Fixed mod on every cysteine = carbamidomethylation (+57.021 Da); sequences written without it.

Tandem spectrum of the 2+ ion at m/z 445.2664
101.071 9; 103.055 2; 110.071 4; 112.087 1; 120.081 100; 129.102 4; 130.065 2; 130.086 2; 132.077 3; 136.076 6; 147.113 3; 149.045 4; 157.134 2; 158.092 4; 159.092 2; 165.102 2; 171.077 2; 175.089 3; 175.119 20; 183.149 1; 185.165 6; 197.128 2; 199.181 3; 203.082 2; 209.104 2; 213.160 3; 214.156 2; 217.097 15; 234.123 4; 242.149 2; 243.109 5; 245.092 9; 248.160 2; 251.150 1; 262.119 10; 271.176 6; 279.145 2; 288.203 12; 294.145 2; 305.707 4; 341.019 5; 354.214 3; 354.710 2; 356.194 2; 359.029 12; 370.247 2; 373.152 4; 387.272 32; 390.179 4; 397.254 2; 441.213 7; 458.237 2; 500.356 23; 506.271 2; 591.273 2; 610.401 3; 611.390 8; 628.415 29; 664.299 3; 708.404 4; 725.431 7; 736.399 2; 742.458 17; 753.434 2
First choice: FNQIVLR [very high, 99%]
Theoretical neutral mass: 888.5181 Da
Explained intensity: 72%
Bonds covered: 6 of 6
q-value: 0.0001
From protein: Large ribosomal subunit protein eL18 (RpL18, Q5UAS1)
Protein positions: 43-49
Neutral mass: 888.518 Da
Fragment assignments:
mz,ion
175.119,y1
288.203,y2
387.272,y3
500.356,y4
628.415,y5
742.458,y6
262.119,b2
390.179,b3
158.092,y1-NH3
271.176,y2-NH3
370.247,y3-NH3
611.390,y5-NH3
725.431,y6-NH3
245.092,b2-NH3
373.152,b3-NH3
234.123,a2
185.165,internal IV-CO
213.160,internal IV
214.156,internal QI-CO
242.149,internal QI
243.109,internal NQ
356.194,internal NQI
101.071,Q immonium
112.087,R-NH3 immonium
120.081,F immonium

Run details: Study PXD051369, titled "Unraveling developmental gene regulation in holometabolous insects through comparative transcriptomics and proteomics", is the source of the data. Species sampled: Bombyx mori. Sample conditions: material: whole animal; time: egg, freshly laid (white); stage: egg. enzyme=trypsin. The instrument in this experiment was Orbitrap Exploris 480; ions were fragmented by HCD.